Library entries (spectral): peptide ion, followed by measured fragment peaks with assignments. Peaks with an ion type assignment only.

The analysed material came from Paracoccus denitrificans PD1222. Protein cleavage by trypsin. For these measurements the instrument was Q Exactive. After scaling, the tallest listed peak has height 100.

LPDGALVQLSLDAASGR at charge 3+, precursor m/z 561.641
m/z 129.066 (I 5) = int(GA);
m/z 158.093 (I 6) = y1-NH3;
m/z 159.077 (I 4) = int(AS);
m/z 173.129 (I 23) = int(LS-CO);
m/z 175.119 (I 15) = y1;
m/z 183.113 (I 4) = int(LS-H2O);
m/z 183.149 (I 4) = a2;
m/z 185.166 (I 17) = int(LV-CO);
m/z 187.072 (I 5) = int(DA);
m/z 200.140 (I 4) = int(VQ-CO);
m/z 201.124 (I 22) = int(LS);
m/z 213.088 (I 6) = int(PD);
m/z 213.160 (I 6) = int(LV);
m/z 215.115 (I 6) = y2-NH3;
m/z 228.135 (I 12) = int(VQ);
m/z 229.118 (I 5) = int(LD);
m/z 232.141 (I 5) = y2;
m/z 242.150 (I 4) = int(QL);
m/z 302.148 (I 12) = y3-NH3;
m/z 316.151 (I 7) = int(SLD);
m/z 319.173 (I 25) = y3;
m/z 341.146 (I 16) = int(PDGA);
m/z 373.185 (I 4) = y4-NH3;
m/z 390.209 (I 39) = y4;
m/z 426.233 (I 5) = a5;
m/z 454.227 (I 26) = b5;
m/z 461.248 (I 64) = y5;
m/z 539.323 (I 11) = a6;
m/z 553.295 (I 13) = int(PDGALV);
m/z 567.315 (I 38) = b6;
m/z 576.274 (I 100) = y6;
m/z 638.389 (I 11) = a7;
m/z 666.385 (I 35) = b7;
m/z 689.356 (I 34) = y7;
m/z 776.391 (I 59) = y8;
m/z 794.442 (I 39) = b8;
m/z 889.474 (I 24) = y9;
m/z 907.531 (I 4) = b9;
m/z 976.550 (I 12) = b10-H2O
Confidence in the match: 98%